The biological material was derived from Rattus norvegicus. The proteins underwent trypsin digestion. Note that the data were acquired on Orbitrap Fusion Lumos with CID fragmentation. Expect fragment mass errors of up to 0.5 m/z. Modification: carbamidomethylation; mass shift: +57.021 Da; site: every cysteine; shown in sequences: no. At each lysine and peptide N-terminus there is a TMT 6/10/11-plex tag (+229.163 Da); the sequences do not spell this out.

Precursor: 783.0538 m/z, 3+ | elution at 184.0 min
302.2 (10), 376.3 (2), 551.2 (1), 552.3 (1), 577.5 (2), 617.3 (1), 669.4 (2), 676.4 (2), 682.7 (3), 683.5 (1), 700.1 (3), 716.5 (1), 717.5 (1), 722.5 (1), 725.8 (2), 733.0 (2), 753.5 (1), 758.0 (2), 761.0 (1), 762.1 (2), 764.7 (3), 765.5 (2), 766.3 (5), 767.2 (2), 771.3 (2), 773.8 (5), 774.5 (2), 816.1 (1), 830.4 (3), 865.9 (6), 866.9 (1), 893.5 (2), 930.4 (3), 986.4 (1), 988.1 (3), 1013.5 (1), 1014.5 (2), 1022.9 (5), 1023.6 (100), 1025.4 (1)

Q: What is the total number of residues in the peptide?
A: It contains 17 residues.

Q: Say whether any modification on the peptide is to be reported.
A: No modification to report.

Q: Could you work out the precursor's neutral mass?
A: M = (m/z − 1.00728) × 3 = 2346.140 Da.

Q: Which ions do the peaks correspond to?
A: 302.2 y2 +PW, 830.4 b11 2+, 865.9 b12 2+ +A, 988.1 b14 2+ +ED, 1023.6 b15 2+ +A

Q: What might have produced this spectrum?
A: {"DAEMPATEKDLAEDAPW": "very strong, 99%"}

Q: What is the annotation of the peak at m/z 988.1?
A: It is b14 2+ at m/z 988.1: the first 14 residues (DAEMPATEKDLAED), charge 2+.

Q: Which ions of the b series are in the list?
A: b11, b12, b14 and b15.

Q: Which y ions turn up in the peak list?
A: y2.

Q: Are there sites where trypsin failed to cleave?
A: Missed cleavage count: 1; located after K9.